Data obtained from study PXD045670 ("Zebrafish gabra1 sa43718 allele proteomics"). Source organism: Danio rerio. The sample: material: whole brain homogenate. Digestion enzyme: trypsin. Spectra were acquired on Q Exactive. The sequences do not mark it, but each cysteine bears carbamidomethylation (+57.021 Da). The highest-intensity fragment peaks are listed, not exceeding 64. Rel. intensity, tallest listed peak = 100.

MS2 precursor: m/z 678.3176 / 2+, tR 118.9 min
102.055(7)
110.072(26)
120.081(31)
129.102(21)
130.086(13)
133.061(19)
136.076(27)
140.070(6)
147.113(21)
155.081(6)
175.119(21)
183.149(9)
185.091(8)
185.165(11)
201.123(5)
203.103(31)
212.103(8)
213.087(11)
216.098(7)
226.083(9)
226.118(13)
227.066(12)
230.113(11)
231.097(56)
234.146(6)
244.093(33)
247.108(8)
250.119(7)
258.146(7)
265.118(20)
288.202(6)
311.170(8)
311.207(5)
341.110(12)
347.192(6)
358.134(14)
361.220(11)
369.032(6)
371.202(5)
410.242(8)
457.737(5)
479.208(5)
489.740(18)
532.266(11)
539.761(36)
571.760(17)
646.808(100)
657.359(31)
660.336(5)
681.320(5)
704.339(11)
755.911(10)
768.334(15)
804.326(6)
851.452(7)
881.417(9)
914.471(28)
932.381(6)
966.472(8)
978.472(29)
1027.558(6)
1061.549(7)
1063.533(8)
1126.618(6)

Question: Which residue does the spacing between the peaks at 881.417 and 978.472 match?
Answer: Gap of 97.055 observed, consistent with residue mass 97.053 for proline (P).

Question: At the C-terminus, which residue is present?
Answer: K = lysine.

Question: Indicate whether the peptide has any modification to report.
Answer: Yes, it carries oxidation on M7.

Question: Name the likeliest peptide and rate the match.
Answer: TEFPLSM(ox)YHSK (99%)

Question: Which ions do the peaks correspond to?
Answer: {"y1": 147.113, "y2": 234.146, "y3": 371.202, "y6": 768.334, "y7": 881.417, "y8": 978.472, "y8^2+": 489.740, "b2": 231.097, "y1-18": 129.102, "y1-17": 130.086, "y6-64": 704.339, "y8-64": 914.471, "y8-64^2+": 457.737, "b2-18": 213.087, "a2": 203.103, "imm(E)": 102.055, "imm(H)": 110.072, "imm(F)": 120.081, "imm(Y)": 136.076}

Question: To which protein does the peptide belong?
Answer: Matrilin-4 isoform X1 (matn4, A0AC58JRA4), residues 762 to 772.

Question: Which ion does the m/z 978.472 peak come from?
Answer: What appears at m/z 978.472 is y8, namely the last 8 residues (PLSMYHSK), charge 1+.